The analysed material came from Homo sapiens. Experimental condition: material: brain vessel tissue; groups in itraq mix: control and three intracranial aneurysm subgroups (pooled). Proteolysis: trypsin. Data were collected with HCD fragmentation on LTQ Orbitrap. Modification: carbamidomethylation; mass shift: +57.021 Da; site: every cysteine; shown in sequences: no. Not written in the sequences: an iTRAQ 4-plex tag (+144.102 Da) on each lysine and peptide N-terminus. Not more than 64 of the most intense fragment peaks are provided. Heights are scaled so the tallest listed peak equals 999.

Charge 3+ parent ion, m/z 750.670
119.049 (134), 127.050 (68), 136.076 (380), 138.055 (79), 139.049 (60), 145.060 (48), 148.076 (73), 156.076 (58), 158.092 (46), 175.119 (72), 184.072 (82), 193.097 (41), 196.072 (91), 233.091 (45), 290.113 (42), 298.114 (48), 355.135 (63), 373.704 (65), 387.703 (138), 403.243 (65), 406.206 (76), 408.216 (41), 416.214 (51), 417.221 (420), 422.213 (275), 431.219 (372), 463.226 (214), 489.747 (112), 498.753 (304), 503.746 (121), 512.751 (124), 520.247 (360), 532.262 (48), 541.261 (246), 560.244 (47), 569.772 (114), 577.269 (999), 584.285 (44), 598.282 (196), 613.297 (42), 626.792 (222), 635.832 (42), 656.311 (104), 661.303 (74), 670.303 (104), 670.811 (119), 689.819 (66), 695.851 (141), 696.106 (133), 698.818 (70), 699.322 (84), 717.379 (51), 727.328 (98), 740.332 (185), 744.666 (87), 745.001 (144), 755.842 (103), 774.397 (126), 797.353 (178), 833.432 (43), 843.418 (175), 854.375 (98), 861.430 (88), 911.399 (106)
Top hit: GSR(me)GGSGGSYGGGGSGGGYGGGSGSR
ID confidence: leaning, 80%
Other contenders: another sequence or form (doubtful, 20%)
What each peak is:
  175.119 y1 +R
  406.206 y4 +SGS
  463.226 y5 +G
  520.247 y6 +G
  577.269 y7 +G
  740.332 y8 +Y
  797.353 y9 +G
  854.375 y10 +G
  911.399 y11 +G
  717.379 b7
  774.397 b8 +G
  387.703 b8^2
  861.430 b9 +S
  431.219 b9^2
  512.751 b10^2 +Y
  541.261 b11^2 +G
  569.772 b12^2 +G
  598.282 b13^2 +G
  626.792 b14^2 +G
  670.303 b15^2 +S
  698.818 b16^2 +G
  727.328 b17^2 +G
  755.842 b18^2 +G
  158.092 y1-17
  560.244 y7-17
  843.418 b9-18
  422.213 b9-18^2
  503.746 b10-18^2
  661.303 b15-18^2
  689.819 b16-18^2
  833.432 a9
  744.666 precursor-18^3
  745.001 precursor-17^3
  127.050 int(GS-18)
  145.060 int(GS)
  136.076 Imm-Y
  670.811 b15^2 isotope
  699.322 b16^2 isotope